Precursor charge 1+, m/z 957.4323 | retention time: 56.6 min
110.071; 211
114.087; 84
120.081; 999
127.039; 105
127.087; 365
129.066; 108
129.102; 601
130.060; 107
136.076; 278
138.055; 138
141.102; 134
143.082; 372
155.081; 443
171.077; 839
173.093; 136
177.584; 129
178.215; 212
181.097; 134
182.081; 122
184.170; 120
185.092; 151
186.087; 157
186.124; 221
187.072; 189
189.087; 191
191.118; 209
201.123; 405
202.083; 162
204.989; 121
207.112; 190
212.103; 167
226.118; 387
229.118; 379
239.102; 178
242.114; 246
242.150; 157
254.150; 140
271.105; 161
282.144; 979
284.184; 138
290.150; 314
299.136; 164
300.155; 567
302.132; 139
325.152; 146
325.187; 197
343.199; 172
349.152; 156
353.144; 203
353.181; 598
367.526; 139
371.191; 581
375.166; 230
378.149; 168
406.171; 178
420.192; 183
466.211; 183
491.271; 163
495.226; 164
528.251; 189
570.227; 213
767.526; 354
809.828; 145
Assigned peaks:
y1 +Y 182.08
y2 +G 239.10
y3 +N 353.14
b2 +EV 229.12
b3 +A 300.16
b4 +A 371.19
b4-H2O 353.18
a2 201.12
a4 343.20
int. VAA 242.15
int. AAF 290.15
int. FSN 349.15
int. FSNG 406.17
imm(F) 120.08
imm(Y) 136.08
Likeliest peptide: EVAAFSNGY 99%
Molecular formula: C43H60N10O15 | Theoretical neutral mass: 956.4240 Da | Explained intensity: 33% | Bond coverage: 6 of 8 | Protein match: Tumor necrosis factor receptor superfamily member 21 (TNFRSF21, O75509) | Species: Homo sapiens | Neutral mass: 956.425 Da | Residues the ladder does not order: E1-V2, F5-S6

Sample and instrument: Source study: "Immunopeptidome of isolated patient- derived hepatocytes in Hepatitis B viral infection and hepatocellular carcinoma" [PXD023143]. Organism: Homo sapiens. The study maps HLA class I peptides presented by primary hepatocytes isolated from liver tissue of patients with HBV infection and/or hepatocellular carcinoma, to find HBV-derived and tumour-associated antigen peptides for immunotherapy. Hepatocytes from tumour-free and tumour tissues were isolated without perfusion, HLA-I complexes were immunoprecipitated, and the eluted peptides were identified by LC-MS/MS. The sample: extract: HLA-I bound peptides (immunoprecipitation). No digest: the peptides were measured without adding a protease. Spectra were recorded on Orbitrap Fusion Lumos using HCD fragmentation.